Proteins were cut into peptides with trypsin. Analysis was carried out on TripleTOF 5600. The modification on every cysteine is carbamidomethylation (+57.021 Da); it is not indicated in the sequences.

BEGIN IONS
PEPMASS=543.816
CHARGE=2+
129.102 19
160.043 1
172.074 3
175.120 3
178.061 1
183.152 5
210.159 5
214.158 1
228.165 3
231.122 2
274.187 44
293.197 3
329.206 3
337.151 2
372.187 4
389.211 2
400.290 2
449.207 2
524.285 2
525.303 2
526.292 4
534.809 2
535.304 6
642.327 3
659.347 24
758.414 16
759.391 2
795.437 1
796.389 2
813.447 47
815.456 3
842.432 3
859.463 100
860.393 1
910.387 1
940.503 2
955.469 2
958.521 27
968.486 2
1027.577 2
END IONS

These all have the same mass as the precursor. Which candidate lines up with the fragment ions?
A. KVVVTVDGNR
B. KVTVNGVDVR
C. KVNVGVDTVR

Answer: B
Count the b and y ions that match: 3 for A, 8 for B and 5 for C.

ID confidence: near certain, 99%
Peak annotations:
  175.120 y1
  210.159 b2-18
  274.187 y2
  372.187 y3-17
  389.211 y3
  525.303 b5-17
  534.809 parent-18^2
  535.304 parent-17^2
  642.327 y6-17
  659.347 y6
  758.414 y7
  795.437 b8-18
  813.447 b8
  842.432 y8-17
  859.463 y8
  958.521 y9